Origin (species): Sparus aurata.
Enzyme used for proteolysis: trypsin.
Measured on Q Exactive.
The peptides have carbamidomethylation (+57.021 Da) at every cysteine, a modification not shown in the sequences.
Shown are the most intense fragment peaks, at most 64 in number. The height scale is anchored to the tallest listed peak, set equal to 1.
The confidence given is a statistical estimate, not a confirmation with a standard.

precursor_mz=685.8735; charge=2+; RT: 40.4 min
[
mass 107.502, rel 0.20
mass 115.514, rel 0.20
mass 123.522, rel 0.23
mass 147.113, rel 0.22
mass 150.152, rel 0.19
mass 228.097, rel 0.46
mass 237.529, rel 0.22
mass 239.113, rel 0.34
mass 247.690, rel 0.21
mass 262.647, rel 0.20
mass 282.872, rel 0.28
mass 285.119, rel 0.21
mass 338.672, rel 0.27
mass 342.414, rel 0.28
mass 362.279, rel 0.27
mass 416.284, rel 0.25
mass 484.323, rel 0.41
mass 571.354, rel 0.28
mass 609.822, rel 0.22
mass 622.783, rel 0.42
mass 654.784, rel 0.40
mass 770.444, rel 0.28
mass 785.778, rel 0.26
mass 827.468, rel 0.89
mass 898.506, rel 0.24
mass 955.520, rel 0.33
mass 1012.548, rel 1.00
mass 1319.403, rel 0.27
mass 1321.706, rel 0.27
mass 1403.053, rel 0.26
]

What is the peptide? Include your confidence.
ASSIGGAGAQSPVLR - 99%

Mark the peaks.
mz,ion
484.32,y4
571.35,y5 +S
770.44,y7 +AQ
827.47,y8 +G
898.51,y9 +A
955.52,y10 +G
1012.55,y11 +G
228.10,b3-H2O